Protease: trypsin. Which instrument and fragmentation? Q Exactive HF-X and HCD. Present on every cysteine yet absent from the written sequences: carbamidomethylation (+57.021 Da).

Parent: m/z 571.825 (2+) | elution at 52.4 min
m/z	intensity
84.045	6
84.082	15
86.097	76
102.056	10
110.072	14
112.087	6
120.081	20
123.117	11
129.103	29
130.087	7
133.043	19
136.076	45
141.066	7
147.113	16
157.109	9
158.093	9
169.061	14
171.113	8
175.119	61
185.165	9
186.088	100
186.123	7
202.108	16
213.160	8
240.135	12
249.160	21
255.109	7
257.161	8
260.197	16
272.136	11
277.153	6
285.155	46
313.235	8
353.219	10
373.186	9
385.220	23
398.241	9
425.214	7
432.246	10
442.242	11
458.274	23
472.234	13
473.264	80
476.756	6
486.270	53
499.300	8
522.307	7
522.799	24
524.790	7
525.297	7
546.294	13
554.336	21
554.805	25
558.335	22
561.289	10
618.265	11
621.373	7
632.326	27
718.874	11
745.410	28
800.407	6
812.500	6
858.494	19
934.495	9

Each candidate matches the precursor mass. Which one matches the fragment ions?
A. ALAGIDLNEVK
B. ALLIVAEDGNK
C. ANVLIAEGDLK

C
Per candidate, the matched b and y ions number 1 for A, 1 for B and 10 for C.

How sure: 99%
Peak labels: 147.113 [y1] | 260.197 [y2] | 432.246 [y4] | 561.289 [y5] | 632.326 [y6] | 745.410 [y7] | 858.494 [y8] | 186.088 [b2] | 285.155 [b3] | 398.241 [b4] | 129.103 [y1-H2O] | 130.087 [y1-NH3] | 169.061 [b2-NH3] | 158.093 [a2] | 257.161 [a3] | 84.045 [immonium E-H2O] | 84.082 [immonium K-NH3] | 86.097 [immonium L/I] | 102.056 [immonium E]